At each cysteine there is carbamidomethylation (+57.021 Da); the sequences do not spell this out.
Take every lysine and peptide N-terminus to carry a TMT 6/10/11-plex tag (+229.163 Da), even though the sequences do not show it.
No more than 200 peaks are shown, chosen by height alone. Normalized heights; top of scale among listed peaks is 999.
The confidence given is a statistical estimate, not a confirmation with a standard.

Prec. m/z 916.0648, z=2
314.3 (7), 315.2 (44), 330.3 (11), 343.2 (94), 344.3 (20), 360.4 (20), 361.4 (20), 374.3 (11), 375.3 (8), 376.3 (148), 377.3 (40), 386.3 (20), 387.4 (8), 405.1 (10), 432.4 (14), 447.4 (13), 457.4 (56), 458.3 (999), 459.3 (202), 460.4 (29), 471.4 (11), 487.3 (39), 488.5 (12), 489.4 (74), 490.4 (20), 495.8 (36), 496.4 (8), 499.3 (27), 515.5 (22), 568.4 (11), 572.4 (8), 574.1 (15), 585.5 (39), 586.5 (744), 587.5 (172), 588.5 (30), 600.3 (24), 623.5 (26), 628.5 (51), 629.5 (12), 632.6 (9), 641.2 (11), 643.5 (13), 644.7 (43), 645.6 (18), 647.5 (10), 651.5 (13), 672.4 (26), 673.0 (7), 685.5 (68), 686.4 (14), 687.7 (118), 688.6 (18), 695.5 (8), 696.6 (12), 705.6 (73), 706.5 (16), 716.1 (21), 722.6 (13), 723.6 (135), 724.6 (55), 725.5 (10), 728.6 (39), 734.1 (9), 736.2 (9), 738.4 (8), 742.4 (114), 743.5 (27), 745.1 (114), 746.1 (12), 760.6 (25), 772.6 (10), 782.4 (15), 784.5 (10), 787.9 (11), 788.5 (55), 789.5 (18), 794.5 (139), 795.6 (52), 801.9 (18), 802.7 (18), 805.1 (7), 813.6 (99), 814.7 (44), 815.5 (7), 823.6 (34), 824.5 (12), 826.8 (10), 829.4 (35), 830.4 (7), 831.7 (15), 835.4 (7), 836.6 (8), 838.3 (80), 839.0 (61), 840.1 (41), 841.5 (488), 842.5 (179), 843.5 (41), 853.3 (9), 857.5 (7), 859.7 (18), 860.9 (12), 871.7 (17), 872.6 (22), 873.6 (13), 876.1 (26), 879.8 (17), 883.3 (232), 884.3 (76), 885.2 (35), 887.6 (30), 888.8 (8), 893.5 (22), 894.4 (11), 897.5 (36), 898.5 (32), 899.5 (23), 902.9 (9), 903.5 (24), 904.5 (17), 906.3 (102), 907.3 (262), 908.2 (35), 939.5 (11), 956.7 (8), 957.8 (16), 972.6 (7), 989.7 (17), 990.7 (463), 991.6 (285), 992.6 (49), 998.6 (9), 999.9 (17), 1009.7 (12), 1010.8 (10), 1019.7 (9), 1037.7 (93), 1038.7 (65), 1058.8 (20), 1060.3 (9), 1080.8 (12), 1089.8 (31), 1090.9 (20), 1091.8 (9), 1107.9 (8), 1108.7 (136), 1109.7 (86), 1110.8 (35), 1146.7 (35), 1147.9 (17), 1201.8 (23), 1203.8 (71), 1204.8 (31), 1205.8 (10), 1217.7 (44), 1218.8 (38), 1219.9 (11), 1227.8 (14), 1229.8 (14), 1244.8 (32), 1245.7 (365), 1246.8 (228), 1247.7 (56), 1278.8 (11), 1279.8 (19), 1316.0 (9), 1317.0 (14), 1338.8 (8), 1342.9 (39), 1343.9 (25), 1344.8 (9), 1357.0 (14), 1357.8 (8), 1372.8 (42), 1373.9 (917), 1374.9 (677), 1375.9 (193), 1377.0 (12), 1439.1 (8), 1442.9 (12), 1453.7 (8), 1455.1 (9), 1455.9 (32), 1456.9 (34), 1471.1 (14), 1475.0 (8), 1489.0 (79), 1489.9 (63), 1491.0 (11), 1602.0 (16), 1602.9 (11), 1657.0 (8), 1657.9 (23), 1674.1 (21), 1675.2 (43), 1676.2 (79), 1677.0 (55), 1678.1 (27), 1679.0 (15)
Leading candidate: LN[Deamidated]GLGGVPVAHPLK
How sure: 99%
Theoretical neutral mass: 1830.1133 Da; Mass error: +1.0 ppm; Matched intensity: 70%; Backbone bonds with an ion: 12 of 13; Species: Synechococcus elongatus
Matched peaks:
a1 315.2
b1 343.2
y1 376.3
y1 iso1 377.3
b2 458.3
b2 iso1 459.3
a3 487.3
y2 489.4
y2 iso1 490.4
y3 586.5
y3 iso1 587.5
a4 600.3
b4 628.5
b4 iso1 629.5
b5 685.5
b5 iso1 686.4
y12++ 687.7
y4 723.6
b6 742.4
b6 iso1 743.5
y13++ 745.1
y5 794.5
y5 iso1 795.6
a7 813.6
b7 841.5
b7 iso1 842.5
y6 893.5
y6 iso1 894.4
p-H2O++ 907.3
y7 990.7
y7 iso1 991.6
b9 1037.7
b9 iso1 1038.7
y8 1089.8
y8 iso1 1090.9
b10 1108.7
b10 iso1 1109.7
y9 1146.7
y10 1203.8
y10 iso1 1204.8
a11 1217.7
b11 1245.7
b11 iso1 1246.8
b12 1342.9
b12 iso1 1343.9
y12 1373.9
y12 iso1 1374.9
b13 1455.9
b13 iso1 1456.9
y13 1489.0
y13 iso1 1489.9

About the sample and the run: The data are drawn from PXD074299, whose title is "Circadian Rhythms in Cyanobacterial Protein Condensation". The sample analysed here came from Synechococcus elongatus PCC 7942 = FACHB-805. Digested with trypsin. Instrument: Orbitrap Fusion Lumos, CID. Low-resolution MS/MS; allow 0.5 m/z on fragment masses.